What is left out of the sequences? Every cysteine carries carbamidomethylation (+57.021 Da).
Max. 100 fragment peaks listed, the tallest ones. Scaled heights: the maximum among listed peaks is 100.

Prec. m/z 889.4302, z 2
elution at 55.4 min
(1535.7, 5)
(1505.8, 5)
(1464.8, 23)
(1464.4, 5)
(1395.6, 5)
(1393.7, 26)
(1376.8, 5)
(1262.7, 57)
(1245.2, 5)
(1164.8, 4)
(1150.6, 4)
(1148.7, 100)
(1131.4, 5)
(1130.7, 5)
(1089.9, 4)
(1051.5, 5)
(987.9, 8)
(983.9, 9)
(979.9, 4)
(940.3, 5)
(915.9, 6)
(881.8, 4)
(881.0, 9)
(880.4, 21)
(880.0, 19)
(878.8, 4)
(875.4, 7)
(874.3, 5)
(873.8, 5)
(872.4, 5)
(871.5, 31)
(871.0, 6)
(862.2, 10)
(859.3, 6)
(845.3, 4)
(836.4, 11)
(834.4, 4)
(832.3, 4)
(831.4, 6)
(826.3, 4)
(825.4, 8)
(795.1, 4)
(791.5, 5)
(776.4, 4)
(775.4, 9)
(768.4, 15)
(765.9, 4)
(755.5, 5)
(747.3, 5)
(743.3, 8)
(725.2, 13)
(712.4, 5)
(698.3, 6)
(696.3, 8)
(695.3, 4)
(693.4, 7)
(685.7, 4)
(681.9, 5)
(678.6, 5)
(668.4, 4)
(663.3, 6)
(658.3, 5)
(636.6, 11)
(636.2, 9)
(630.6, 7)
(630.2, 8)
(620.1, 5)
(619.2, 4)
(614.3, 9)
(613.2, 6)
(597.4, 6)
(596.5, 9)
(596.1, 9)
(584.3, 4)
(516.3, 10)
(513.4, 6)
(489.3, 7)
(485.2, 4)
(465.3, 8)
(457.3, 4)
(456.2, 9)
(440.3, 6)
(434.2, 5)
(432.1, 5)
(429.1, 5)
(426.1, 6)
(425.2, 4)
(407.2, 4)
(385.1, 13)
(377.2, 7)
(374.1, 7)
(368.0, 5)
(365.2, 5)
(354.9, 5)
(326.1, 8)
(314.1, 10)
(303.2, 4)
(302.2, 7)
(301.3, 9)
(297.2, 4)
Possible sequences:
#1 NQAAMNPTNTVFDAKR: 99%
Monoisotopic mass: 1776.8577 Da; Mass error: -6.7 ppm; Share of listed intensity explained: 39%; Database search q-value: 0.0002; Precursor neutral mass: 1776.846 Da
Annotated peaks: 297.2 b3-NH3, 314.1 b3, 385.1 b4, 489.3 y4, 516.3 b5, 613.2 b6-NH3, 630.2 b6, 636.6 y5, 768.4 y14^2, 836.4 y7, 880.4 prec-H2O^2, 1130.7 y10-H2O, 1148.7 y10, 1262.7 y11, 1393.7 y12, 1464.8 y13, 1535.7 y14

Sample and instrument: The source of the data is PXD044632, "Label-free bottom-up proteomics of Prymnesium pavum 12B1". Sample species: Prymnesium parvum. Recorded for this sample: strain: 12B1; material: lyophilized cell pellet; extract: tryptic peptides (urea/SDS lysate). Protease: trypsin. Peptides were fragmented with CID and the spectra were recorded on Orbitrap Fusion. Fragments were measured at unit resolution, so match them within 0.5 m/z.